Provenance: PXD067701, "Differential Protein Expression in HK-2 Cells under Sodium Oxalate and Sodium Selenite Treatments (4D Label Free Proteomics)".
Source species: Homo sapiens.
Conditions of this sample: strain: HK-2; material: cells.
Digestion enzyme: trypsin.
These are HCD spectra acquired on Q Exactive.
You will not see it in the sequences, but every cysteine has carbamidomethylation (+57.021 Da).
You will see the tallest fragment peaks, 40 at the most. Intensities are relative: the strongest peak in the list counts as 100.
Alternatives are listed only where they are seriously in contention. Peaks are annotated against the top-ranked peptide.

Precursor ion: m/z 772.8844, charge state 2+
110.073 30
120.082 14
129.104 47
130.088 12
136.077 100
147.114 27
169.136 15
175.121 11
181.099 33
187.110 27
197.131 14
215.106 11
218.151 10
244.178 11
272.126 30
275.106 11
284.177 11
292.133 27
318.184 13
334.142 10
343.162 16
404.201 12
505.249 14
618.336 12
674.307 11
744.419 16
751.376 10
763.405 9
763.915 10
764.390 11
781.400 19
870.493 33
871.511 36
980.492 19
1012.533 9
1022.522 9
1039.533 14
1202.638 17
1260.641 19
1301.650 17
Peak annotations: y1-H2O+ = 129.104, y1-NH3+ = 130.088, immonium Y = 136.077, y1+ = 147.114, a2+ = 187.110, b2+ = 215.106, b3+ = 272.126, int. GAY = 292.133, b4+ = 343.162, y3+ = 404.201, y4+ = 505.249, y5+ = 618.336, y6+ = 781.400, y8+ = 1039.533
Candidate: DVGAYSK(carb)YLTCPK
Certainty: highly likely, 90%
Modified residues: carbamylation on K7; Chemical formula: C68H105N17O22S; Mass error: +13.0 ppm; Backbone bonds with an ion: 9 of 12; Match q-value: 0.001; Source protein: Plectin (PLEC, Q15149); Protein's organism: Homo sapiens; Precursor neutral mass: 1543.754 Da